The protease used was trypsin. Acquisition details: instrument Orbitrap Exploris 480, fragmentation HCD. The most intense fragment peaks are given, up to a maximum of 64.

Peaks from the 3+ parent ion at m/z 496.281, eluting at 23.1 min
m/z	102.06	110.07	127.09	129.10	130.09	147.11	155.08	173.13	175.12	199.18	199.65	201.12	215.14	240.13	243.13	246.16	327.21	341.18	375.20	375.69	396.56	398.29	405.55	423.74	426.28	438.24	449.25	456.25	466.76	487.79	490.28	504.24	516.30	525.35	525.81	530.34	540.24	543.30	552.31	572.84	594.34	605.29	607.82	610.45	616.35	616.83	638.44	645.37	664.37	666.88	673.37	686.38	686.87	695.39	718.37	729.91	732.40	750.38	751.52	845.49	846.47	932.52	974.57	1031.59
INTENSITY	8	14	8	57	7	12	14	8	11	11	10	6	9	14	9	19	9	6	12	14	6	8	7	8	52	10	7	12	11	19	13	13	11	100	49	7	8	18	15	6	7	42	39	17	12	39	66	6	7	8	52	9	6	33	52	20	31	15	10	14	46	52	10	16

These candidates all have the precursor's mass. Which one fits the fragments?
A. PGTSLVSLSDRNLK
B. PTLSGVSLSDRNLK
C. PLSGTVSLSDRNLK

A; PGTSLVSLSDRNLK. The b and y ion matches total 15 for A, 11 for B and 11 for C.

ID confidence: 99%
Fragment ions: 129.10 (y(1)-H2O), 932.52 (y(8)), 695.39 (y(13)++), 732.40 (y(6)), 1031.59 (y(9)), 155.08 (b(2)), 845.49 (y(7)), 147.11 (y(1)), 456.25 (b(5)), 616.35 (y(11)++), 466.76 (y(8)++), 516.30 (y(9)++), 438.24 (b(5)-H2O), 686.38 (y(13)-H2O++), 666.88 (y(12)++), 127.09 (a(2)), 530.34 (y(4)), 130.09 (y(1)-NH3), 645.37 (y(5)), 686.87 (y(13)-NH3++), 572.84 (y(10)++)